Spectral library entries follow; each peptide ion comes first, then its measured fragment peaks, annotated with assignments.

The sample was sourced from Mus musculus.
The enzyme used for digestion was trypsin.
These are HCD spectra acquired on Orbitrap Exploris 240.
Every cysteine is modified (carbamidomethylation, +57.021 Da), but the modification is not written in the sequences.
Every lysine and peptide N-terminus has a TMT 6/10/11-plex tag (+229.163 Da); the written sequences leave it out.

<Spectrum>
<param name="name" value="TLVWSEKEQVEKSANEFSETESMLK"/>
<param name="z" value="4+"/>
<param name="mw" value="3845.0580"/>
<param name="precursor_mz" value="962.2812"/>
<m_z>110.071 117.070 119.086 120.081 121.065 121.101 123.081 125.060 133.065 133.101 135.081 136.076 138.055 141.091 143.070 143.086 144.065 145.101 147.081 147.117 149.096 151.075 153.091 157.101 159.081 159.117 161.096 167.107 168.066 169.086 169.102 171.117 173.096 173.133 175.112 176.160 177.091 179.107 183.117 186.076 193.123 195.102 201.128 203.107 204.087 205.123 210.026 211.010 219.138 221.118 227.596 230.170 231.139 237.148 245.154 247.133 248.181 263.165 273.148 289.181 315.196 331.219 366.140 376.276 444.303 489.360 543.371 620.402 651.897 707.434 716.419 780.445 806.462 806.794 836.476 840.144 849.475 898.499 937.522 951.272 957.772 958.020 958.271 970.523 1004.206 1040.044 1047.219 1066.570 1070.227 1076.231 1114.242 1135.599 1153.600 1206.643 1224.317 1229.990 1230.321 1274.713 1300.671 1766.414</m_z>
<rel>251 271 266 168 154 199 278 272 180 289 193 154 1000 148 104 133 92 194 155 129 283 178 119 199 114 188 133 190 320 126 130 131 106 108 201 104 257 124 153 262 195 109 112 107 689 92 173 118 162 151 92 717 95 110 139 144 120 116 103 114 104 114 127 530 186 322 269 196 103 478 185 138 101 185 222 97 300 179 251 93 165 392 550 247 126 98 260 108 121 150 101 95 237 133 157 271 770 116 132 95</rel>
<assignment>"" "" "" "imm F" "" "" "" "" "" "" "" "" "" "" "" "" "" "" "" "" "" "" "" "" "" "" "" "" "" "" "" "" "" "" "" "" "" "" "" "" "" "" "" "" "" "" "" "" "" "" "" "cleaved tag" "" "" "" "" "" "" "" "" "" "b1" "" "y1" "b2" "y2" "b3" "y3" "b7++" "y4" "b8++" "b9++" "b15+++" "b15+++ M+1" "y5" "" "b16+++" "b17+++" "y6" "" "parent-H2O++++" "parent-NH3++++" "parent-NH3++++ M+1" "b19+++" "b20+++" "" "b21+++" "y7" "" "b22+++" "" "y8-H2O" "y8" "" "" "" "" "" "y9" ""</assignment>
</Spectrum>
Estimated confidence: 0.99

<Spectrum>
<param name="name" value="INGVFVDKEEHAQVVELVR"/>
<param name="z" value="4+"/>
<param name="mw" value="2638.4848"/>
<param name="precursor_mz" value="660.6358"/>
<m_z>110.071 111.081 112.051 117.070 119.086 120.081 121.065 121.101 123.081 125.060 133.065 133.101 135.081 136.076 137.096 139.076 141.070 141.091 143.070 143.086 145.101 147.081 147.117 149.096 151.076 152.057 153.091 155.086 157.101 159.081 159.117 161.096 163.112 165.091 167.086 167.107 169.086 169.102 171.117 173.096 173.133 175.112 175.119 177.091 179.107 183.102 183.117 185.097 185.133 187.112 187.144 191.107 193.123 195.102 199.149 201.128 203.107 205.123 209.133 210.026 211.010 215.139 217.123 219.138 221.118 223.133 227.143 230.170 235.133 237.149 245.154 247.133 248.181 263.165 265.144 271.170 273.149 289.181 291.160 315.196 376.276 504.335 514.321 516.317 548.247 576.324 603.404 613.389 615.384 618.893 643.023 714.452 730.931 760.457 763.434 781.454 795.452 842.512 862.502 913.548</m_z>
<rel>1000 179 136 595 510 419 336 452 699 576 412 625 423 204 215 223 164 375 275 331 405 332 277 633 392 358 260 136 412 237 347 316 151 231 133 311 219 253 233 178 205 473 276 521 212 129 248 142 236 172 326 164 363 256 148 246 181 173 168 221 204 271 137 370 268 130 159 403 134 184 249 237 273 199 157 176 156 142 152 164 346 514 169 133 253 204 250 309 313 270 209 328 275 205 473 185 613 312 188 329</rel>
<assignment>"imm H" "" "" "" "" "imm F" "" "" "" "" "" "" "" "" "" "" "" "" "" "" "" "" "" "" "" "" "" "" "" "" "" "" "" "" "" "" "" "" "" "" "" "" "y1" "" "" "" "" "" "" "" "" "" "" "" "" "" "" "" "" "" "" "" "" "" "" "" "" "cleaved tag" "" "" "" "" "" "" "" "" "" "" "" "" "" "" "b3" "y4" "" "b11+++" "" "b4" "y5" "" "" "y6" "b9++" "b5" "" "" "b10++" "y7" "" "y8"</assignment>
</Spectrum>
Estimated confidence: 0.99